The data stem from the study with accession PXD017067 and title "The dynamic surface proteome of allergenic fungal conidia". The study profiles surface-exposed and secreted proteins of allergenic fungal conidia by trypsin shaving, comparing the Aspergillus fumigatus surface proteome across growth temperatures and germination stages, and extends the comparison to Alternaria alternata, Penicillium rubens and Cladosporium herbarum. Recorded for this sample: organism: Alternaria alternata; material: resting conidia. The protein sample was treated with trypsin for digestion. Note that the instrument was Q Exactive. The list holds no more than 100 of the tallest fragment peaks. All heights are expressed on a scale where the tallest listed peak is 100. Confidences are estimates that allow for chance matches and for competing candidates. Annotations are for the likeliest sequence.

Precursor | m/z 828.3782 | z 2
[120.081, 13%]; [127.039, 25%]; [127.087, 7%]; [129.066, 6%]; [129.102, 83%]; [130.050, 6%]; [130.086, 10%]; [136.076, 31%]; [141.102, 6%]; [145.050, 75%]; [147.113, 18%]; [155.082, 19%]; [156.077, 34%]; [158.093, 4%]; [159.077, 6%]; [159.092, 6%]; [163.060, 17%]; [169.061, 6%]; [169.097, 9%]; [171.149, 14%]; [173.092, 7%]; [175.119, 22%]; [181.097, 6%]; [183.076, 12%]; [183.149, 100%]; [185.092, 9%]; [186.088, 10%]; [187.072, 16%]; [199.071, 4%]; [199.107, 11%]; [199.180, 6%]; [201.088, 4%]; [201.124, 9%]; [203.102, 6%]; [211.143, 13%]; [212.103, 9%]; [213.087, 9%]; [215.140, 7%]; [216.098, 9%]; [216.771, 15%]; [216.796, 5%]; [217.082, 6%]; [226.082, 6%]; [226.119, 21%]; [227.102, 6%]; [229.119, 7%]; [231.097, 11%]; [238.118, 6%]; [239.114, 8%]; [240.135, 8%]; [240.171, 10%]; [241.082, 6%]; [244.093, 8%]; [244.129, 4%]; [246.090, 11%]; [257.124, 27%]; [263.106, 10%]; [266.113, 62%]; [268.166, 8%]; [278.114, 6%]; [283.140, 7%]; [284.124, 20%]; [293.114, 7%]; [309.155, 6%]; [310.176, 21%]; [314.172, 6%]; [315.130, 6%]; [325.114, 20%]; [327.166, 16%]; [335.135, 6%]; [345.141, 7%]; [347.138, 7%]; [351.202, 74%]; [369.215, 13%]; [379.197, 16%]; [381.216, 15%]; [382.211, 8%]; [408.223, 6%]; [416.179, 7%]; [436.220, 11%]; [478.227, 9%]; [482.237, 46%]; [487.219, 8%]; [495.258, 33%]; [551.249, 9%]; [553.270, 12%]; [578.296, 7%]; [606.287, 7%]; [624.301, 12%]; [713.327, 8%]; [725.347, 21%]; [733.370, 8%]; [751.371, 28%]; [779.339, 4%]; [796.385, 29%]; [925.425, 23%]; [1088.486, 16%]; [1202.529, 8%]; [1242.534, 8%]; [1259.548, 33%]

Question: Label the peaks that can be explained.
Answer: y1+ = 147.113 | y2+ = 310.176 | y3+ = 381.216 | y4+ = 495.258 | y5+ = 624.301 | y6+ = 725.347 | y7+ = 796.385 | y8+ = 925.425 | y9+ = 1088.486 | y10+ = 1202.529 | y11+ = 1259.548 | b2+ = 187.072 | b3+ = 284.124 | y1-H2O+ = 129.102 | y1-NH3+ = 130.086 | y4-NH3+ = 478.227 | y5-H2O+ = 606.287 | y11-NH3+ = 1242.534 | b2-H2O+ = 169.061 | b3-H2O+ = 266.113 | b4-H2O+ = 379.197 | b5-H2O+ = 436.220 | b6-NH3+ = 551.249 | b7-H2O+ = 713.327 | a2+ = 159.077 | int GPI = 268.166 | int ENA = 315.130 | int GNY = 335.135 | int TEN = 345.141 | int PIGN = 382.211 | int ATEN = 416.179 | imm Y = 136.076

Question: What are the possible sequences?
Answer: EGPIGNYEATENAYK [99%]

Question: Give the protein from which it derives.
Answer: 60S ribosomal protein L13 (AA0117_g1586, A0A4Q4NY87, Alternaria alternata), residues 170 to 184 (shared; other genes: 1).